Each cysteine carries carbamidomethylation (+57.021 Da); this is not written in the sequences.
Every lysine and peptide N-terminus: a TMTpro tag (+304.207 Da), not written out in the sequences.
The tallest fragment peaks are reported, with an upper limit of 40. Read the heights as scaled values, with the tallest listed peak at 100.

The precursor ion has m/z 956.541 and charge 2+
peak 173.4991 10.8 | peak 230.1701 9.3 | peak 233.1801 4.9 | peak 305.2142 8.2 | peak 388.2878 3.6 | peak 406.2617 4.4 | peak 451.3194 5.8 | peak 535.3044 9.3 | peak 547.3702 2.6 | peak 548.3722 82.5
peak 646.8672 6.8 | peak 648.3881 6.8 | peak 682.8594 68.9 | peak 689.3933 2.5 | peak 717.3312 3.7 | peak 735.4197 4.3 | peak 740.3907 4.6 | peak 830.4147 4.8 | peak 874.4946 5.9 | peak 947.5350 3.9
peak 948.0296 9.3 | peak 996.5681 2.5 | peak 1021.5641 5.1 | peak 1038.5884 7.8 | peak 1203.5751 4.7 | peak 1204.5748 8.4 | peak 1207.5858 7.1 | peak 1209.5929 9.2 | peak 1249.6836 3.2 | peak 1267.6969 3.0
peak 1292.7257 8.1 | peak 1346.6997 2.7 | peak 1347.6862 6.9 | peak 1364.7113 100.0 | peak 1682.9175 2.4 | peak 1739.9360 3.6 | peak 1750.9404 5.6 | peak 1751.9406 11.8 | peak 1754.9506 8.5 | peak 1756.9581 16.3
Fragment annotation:
451.3194 → y1
548.3722 → y2
874.4946 → y5
689.3933 → y9++
406.2617 → b1
535.3044 → b2
648.3881 → b3
735.4197 → b4
1038.5884 → b6
1249.6836 → b8
1364.7113 → b9
682.8594 → b9++
1021.5641 → b6-NH3
1346.6997 → b9-H2O
1347.6862 → b9-NH3
947.5350 → precursor-H2O++
948.0296 → precursor-NH3++
305.2142 → cleaved tag
Ranking:
1. TEISFRPNDPK (99%)
Mods: only the fixed ones; Matched intensity: 70%; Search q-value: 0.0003; Protein match: Sodium/potassium-transporting ATPase subunit beta-1 (Atp1b1, P07340); Organism: Rattus norvegicus; Order taken from the database: F5-R6, P7-N8

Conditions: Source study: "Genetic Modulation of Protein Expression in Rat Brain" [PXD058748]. Sample source (organism): Rattus norvegicus. Experimental condition: material: whole brain. Digest: trypsin. The spectra come from Orbitrap Fusion, and fragmentation was by HCD.